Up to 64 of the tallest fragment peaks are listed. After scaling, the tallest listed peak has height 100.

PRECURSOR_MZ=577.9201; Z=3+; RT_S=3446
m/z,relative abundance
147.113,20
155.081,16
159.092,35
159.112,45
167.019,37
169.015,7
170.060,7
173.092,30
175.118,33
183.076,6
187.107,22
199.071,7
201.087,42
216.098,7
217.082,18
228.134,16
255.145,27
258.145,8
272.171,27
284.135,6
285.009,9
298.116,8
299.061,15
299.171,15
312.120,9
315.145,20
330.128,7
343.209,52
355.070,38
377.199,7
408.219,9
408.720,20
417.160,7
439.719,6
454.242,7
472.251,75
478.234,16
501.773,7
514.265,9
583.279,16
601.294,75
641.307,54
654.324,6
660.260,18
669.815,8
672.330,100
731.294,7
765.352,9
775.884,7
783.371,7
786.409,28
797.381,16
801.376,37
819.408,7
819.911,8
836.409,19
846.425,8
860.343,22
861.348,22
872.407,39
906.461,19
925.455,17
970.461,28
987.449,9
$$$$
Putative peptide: WQSEEAEAEAEEAPR
Posterior probability: 99%
PTMs: none
Molecular formula: C72H106N20O30
Calculated mass: 1730.7384 Da
Error: +0.1 ppm
Intensity explained: 57%
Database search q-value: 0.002
Species: Rattus norvegicus
Measured neutral mass: 1730.738 Da
Matched peaks: {"y1": 175.118, "y2": 272.171, "y3": 343.209, "y4": 472.251, "y5": 601.294, "y6": 672.330, "y7": 801.376, "y8": 872.407, "b2": 315.145, "b5": 660.260, "b6": 731.294, "b7": 860.343, "y2-NH3": 255.145, "y4-H2O": 454.242, "y5-H2O": 583.279, "y6-H2O": 654.324, "y7-H2O": 783.371, "b2-NH3": 298.116, "int. EA-CO": 173.092, "int. EA-H2O": 183.076, "int. SE-H2O": 199.071, "int. EA": 201.087, "int. QS": 216.098, "int. SE": 217.082, "int. EEA-H2O": 312.120, "int. EEA": 330.128, "int. SEEA": 417.160, "imm W": 159.092, "b7 isotope": 861.348}

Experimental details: The sample was obtained from Rattus norvegicus. Experimental condition: material: beta cell line (insulinoma cells); extract: anti-FLAG co-immunoprecipitate, on-bead tryptic digest. Proteolysis: trypsin. The spectra come from Q Exactive, and fragmentation was by HCD.